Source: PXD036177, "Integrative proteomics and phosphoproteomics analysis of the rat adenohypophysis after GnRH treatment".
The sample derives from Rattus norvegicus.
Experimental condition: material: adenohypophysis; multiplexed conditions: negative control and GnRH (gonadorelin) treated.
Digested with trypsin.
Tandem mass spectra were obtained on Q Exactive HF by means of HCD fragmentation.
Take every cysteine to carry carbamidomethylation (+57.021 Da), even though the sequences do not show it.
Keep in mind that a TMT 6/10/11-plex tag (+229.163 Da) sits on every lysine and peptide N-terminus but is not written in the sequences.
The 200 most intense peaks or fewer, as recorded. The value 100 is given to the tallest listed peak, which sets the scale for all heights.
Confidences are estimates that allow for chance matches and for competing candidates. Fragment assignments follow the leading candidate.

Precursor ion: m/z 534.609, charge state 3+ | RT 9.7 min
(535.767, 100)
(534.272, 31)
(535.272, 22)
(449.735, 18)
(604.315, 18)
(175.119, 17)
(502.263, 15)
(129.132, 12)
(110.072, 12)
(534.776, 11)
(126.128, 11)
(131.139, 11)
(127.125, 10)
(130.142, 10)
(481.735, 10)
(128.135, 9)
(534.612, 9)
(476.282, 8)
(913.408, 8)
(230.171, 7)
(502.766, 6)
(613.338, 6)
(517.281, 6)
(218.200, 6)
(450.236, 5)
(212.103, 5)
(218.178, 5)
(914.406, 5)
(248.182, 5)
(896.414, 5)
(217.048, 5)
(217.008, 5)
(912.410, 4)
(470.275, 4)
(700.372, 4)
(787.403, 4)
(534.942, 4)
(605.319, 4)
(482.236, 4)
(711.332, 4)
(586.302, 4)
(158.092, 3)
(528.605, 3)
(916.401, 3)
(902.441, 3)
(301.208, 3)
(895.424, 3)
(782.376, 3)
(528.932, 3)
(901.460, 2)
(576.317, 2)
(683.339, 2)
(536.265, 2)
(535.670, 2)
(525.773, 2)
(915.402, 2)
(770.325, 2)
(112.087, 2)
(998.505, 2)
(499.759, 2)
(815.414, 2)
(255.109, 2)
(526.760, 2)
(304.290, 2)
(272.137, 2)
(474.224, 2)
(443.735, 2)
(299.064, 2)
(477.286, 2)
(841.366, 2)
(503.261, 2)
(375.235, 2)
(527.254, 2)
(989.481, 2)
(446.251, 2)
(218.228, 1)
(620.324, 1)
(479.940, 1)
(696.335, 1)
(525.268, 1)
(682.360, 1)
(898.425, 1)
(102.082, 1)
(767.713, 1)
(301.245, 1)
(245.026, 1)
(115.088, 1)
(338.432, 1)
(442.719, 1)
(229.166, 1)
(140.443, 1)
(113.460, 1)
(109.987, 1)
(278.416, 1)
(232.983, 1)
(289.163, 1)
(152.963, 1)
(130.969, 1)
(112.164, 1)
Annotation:
175.119	y1 +R
375.235	y3 +LS
476.282	y4 +T
613.338	y5 +H
700.372	y6 +S
787.403	y7 +S
901.460	y8 +N
998.505	y9 +P
499.759	y9++
446.251	b2 +ES
517.281	b3 +A
604.315	b4 +S
815.414	b6 +PN
902.441	b7 +S
989.481	b8 +S
158.092	y1-NH3
682.360	y6-H2O
683.339	y6-NH3
442.719	y8-NH3++
586.302	b4-H2O
576.317	a4
528.605	parent-H2O+++
528.932	parent-NH3+++
534.612	parent+++
110.072	imm(H)
112.087	imm(R-NH3)
230.171	cleaved tag
126.128	reporter
127.125	reporter
128.135	reporter
129.132	reporter
130.142	reporter
131.139	reporter
477.286	y4 isotope
534.942	parent+++ isotope
605.319	b4 isotope
Putative peptide: ESASPNSSHTLSR - confident, 99%
Elemental formula: C62[13C]4H109N20[15N]O25; Calculated monoisotopic mass: 1600.8008 Da; Share of listed intensity explained: 37%; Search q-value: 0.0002